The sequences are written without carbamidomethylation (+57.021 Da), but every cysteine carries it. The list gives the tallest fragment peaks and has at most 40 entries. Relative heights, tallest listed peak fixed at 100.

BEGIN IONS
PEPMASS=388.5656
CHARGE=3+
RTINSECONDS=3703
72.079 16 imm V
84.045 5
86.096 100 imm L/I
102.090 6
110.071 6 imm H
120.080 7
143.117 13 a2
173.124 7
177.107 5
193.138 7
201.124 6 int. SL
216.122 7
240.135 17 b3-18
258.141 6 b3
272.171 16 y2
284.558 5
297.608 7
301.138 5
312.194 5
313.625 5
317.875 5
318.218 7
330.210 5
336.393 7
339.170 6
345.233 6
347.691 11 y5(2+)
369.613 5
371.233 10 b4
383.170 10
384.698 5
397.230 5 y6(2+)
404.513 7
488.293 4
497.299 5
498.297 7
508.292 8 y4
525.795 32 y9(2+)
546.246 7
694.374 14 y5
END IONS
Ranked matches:
- IGSLVWHVPR, highly likely, 90%
Mods: none
Explained intensity: 62%
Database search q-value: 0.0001
Order not fixed by the main ion series: G2-S3, H7-V8, P9-R10

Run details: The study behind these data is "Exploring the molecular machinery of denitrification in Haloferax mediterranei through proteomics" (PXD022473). The specimen is from Haloferax mediterranei ATCC 33500. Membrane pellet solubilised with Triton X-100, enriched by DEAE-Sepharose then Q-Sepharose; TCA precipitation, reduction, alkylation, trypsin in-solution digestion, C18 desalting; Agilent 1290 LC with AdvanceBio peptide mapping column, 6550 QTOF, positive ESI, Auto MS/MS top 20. Conditions of this sample: strain: R-4 (ATCC 33500); material: membrane fraction (detergent micelles); genotype: wild type; treatment: anaerobic with 50 mM nitrate (denitrifying); time: 6 days anaerobic incubation; medium: 20% salt water with 0.5% yeast extract; extract: Triton X-100 solubilised membrane proteins; method: reversed-phase peptide LC, positive ESI QTOF, Auto MS/MS. The peptides come from proteins digested with trypsin. Tandem mass spectra were obtained by CID.